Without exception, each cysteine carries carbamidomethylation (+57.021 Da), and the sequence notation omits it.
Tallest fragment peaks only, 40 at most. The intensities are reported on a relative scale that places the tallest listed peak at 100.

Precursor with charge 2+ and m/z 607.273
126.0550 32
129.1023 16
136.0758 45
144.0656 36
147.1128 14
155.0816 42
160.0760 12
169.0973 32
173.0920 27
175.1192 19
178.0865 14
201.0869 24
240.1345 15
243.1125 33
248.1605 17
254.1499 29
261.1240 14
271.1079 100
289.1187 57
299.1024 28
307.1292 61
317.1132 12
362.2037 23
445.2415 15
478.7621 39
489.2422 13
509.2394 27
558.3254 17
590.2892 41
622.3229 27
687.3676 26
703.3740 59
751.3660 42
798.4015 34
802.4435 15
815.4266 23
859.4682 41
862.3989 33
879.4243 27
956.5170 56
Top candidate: [+42.0106]-EYQELM[+15.9949]NTK (likely, 65%); alternatively none of these (unlikely, 35%)
Annotated peaks: y1 = 147.1128 | y2 = 248.1605 | y3 = 362.2037 | y4 = 509.2394 | y5 = 622.3229 | y6 = 751.3660 | y7 = 879.4243 | y1-18 = 129.1023 | y4-64 = 445.2415 | y5-64 = 558.3254 | y6-64 = 687.3676 | y7-64 = 815.4266 | y7-17 = 862.3989 | b2-18 = 317.1132 | a1 = 144.0656 | a2 = 307.1292 | immonium Y = 136.0758

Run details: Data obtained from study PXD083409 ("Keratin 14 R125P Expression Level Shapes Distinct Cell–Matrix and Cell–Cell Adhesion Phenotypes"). The sample derives from Homo sapiens. Conditions of this sample: material: integrin adhesion complexes from keratinocytes; time: 72 h culture; extract: DTBP-crosslinked integrin adhesion complex isolation, in-gel trypsin digestion. The peptides result from digestion with trypsin. Mass spectrometer used: Q Exactive HF.